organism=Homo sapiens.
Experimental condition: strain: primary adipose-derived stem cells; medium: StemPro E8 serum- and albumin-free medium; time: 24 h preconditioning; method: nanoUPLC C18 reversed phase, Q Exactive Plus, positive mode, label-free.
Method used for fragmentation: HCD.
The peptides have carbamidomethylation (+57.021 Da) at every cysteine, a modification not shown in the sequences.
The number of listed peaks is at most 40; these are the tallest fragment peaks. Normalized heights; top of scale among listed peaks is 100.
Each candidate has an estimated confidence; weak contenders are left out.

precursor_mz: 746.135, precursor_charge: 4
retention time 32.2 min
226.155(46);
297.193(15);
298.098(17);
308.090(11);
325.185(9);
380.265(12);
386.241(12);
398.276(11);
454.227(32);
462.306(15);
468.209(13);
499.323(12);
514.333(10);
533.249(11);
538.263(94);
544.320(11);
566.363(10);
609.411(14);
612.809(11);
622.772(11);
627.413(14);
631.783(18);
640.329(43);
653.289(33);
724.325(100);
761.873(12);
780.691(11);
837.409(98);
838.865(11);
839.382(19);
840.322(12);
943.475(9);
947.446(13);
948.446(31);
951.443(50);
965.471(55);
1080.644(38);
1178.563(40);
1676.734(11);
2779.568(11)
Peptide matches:
#1 KTGVKLPGGLEPKGELDCHQLADSFRE (0.90)
Modified residues: only the fixed ones | Chemical formula: C129H209N37O42S | Matched intensity: 77% | Protein match: Insulin-like growth factor-binding protein 4 (IGFBP4, P22692) | Species: Homo sapiens | Measured neutral mass: 2980.511 Da
Explained peaks: internal PK at 226.155, internal CH at 298.098, internal LPGG at 325.185, b4 at 386.241, internal GVKL at 398.276, internal PGGLE at 454.227, b5 at 514.333, y4 at 538.263, b6-H2O at 609.411, y10-H2O++ at 622.772, b6 at 627.413, y10++ at 631.783, internal PKGELD at 640.329, y5 at 653.289, y6 at 724.325, y7 at 837.409, y14++ at 838.865, y8-H2O at 947.446, y8-NH3 at 948.446, y16++ at 951.443, y8 at 965.471, b11 at 1080.644, y14 at 1676.734